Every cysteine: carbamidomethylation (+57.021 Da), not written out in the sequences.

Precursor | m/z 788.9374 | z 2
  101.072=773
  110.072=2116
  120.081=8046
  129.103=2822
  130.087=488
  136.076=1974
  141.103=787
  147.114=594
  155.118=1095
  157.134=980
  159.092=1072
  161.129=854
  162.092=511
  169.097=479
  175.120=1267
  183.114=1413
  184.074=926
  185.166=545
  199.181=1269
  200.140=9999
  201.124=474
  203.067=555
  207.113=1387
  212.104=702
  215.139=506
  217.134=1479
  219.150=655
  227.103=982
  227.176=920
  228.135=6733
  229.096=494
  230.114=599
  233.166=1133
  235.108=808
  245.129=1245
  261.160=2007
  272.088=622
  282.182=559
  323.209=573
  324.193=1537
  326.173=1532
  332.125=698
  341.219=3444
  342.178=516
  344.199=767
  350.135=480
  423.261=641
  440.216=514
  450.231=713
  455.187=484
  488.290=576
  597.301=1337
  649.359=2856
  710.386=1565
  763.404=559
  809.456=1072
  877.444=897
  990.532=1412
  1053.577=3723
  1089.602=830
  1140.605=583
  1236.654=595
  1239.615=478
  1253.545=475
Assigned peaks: [(147.114, "y1"), (649.359, "y5"), (763.404, "y6"), (877.444, "y7"), (990.532, "y8"), (1089.602, "y9"), (228.135, "b2"), (341.219, "b3"), (488.290, "b4"), (129.103, "y1-H2O"), (130.087, "y1-NH3"), (323.209, "b3-H2O"), (324.193, "b3-NH3"), (200.140, "a2"), (199.181, "internal IL-CO"), (212.104, "internal NP"), (227.176, "internal IL"), (229.096, "internal NN"), (233.166, "internal LF-CO"), (261.160, "internal LF"), (342.178, "internal INN"), (120.081, "immonium F"), (136.076, "immonium Y")]
Top candidate: NILFVINNPE[Methyl]VYK - 25%

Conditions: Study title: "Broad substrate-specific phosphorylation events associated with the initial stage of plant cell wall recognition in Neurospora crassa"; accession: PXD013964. Sample source (organism): Neurospora crassa. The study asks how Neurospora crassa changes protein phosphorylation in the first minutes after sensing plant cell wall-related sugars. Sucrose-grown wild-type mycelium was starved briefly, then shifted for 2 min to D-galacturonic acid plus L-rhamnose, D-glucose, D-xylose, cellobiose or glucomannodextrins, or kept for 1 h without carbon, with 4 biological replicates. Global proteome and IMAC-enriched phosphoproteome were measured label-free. Sample details: strain: FGSC 2489; genotype: wild type; medium: Vogel's salts, pre-grown on 2% sucrose; treatment: cellobiose; dose: 0.5%; time: 2 minute. The sample was digested using trypsin. The mass spectrometer used for acquisition was Q Exactive.